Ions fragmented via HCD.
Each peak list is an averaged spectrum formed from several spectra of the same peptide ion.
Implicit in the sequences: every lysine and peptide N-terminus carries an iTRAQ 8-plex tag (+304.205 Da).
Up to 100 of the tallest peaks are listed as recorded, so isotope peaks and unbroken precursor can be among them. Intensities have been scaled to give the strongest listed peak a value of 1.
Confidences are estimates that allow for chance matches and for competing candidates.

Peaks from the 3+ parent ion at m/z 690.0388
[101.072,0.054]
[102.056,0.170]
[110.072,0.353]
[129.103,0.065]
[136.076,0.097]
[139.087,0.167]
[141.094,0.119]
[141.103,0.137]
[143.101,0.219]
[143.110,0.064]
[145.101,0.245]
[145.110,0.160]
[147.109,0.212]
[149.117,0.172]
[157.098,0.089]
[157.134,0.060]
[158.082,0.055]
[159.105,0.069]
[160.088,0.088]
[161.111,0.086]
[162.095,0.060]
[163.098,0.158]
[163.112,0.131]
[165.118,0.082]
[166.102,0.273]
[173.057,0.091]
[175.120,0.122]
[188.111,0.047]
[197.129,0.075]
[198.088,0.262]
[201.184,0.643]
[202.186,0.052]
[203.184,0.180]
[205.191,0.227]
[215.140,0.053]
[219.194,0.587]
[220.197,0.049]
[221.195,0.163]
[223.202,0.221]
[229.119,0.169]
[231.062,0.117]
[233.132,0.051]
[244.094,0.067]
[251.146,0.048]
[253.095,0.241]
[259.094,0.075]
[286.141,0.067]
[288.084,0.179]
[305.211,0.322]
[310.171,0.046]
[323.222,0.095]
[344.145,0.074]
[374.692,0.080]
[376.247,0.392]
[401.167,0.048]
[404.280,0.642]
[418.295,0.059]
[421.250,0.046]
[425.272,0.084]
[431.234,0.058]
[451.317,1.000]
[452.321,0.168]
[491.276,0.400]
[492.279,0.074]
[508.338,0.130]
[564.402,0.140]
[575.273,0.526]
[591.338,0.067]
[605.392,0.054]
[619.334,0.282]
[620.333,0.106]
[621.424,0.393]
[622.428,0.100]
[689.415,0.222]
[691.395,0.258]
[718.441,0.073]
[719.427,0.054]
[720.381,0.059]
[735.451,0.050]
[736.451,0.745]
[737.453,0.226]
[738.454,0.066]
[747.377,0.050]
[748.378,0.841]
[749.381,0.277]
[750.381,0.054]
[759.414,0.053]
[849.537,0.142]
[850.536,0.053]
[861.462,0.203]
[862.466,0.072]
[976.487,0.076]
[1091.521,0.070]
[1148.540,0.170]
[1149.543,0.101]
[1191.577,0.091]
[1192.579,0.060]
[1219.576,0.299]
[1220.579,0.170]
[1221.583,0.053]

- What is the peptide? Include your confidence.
  AN[+0.9840]GAEIDDGAIN[+0.9840]GIK [0.99]

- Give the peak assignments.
  102.056  immonium E
244.094  int(N[+0.9840]GA)
286.141  int(IN[+0.9840]G)
288.084  int(DDG)
305.211  whole tag
344.145  int(IDD)
376.247  b(1)
401.167  int(IDDG)
425.272  y(5)^2
451.317  y(1)
452.321  y(1) iso1
491.276  b(2)
492.279  b(2) iso1
564.402  y(2)
591.338  a(4)
619.334  b(4)
620.333  b(4) iso1
621.424  y(3)
622.428  y(3) iso1
718.441  y(4)-H2O
719.427  y(4)-NH3
720.381  a(5)
736.451  y(4)
737.453  y(4) iso1
738.454  y(4) iso2
748.378  b(5)
749.381  b(5) iso1
750.381  b(5) iso2
849.537  y(5)
850.536  y(5) iso1
861.462  b(6)
862.466  b(6) iso1
976.487  b(7)
1091.521  b(8)
1148.540  b(9)
1149.543  b(9) iso1
1191.577  a(10)
1192.579  a(10) iso1
1219.576  b(10)
1220.579  b(10) iso1
1221.583  b(10) iso2

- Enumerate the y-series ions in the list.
  y1, y2, y3, y4 and y5.

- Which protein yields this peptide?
  PTS system mannose-specific EIID component (manZ, P69805), residues 94 to 108.

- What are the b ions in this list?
  b1, b2, b4, b5, b6, b7, b8, b9 and b10.

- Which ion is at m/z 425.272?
  m/z 425.272: y(5)^2, the last 5 residues (INGIK), charge 2+.